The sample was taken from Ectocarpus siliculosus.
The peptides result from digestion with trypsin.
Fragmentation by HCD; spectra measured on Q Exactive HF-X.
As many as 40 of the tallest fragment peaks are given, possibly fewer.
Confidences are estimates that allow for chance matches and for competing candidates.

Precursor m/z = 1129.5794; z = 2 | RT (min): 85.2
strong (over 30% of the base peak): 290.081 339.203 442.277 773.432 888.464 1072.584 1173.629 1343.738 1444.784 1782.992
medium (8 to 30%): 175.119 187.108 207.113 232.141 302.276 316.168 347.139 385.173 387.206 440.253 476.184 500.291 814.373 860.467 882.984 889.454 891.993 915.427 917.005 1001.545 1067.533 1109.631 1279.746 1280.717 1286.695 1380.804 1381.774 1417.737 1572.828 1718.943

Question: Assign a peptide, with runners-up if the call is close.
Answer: {"SVC[Carbamidomethyl]EPLQTGITAIDAM[Oxidation]IPIGR": "99%"}

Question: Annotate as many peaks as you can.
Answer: y1 at 175.119 | y2 at 232.141 | y4 at 442.277 | y7 at 773.432 | y8 at 888.464 | y9 at 1001.545 | y10 at 1072.584 | y11 at 1173.629 | y13 at 1343.738 | y14 at 1444.784 | y15 at 1572.828 | y17 at 1782.992 | y17++ at 891.993 | b2 at 187.108 | b3 at 347.139 | b4 at 476.184 | b7 at 814.373 | b8 at 915.427 | y11-CH4SO at 1109.631 | y13-CH4SO at 1279.746 | y17-H2O++ at 882.984 | b10-H2O at 1067.533 | int C[Carbamidomethyl]E at 290.081 | int PLQ at 339.203 | int PLQT at 440.253

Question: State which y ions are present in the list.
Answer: y1, y2, y4, y7, y8, y9, y10, y11, y13, y14, y15 and y17.

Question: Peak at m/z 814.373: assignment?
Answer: That's b7 at m/z 814.373, in other words the first 7 residues (SVCEPLQ), charge 1+.

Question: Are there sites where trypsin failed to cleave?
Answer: There are none.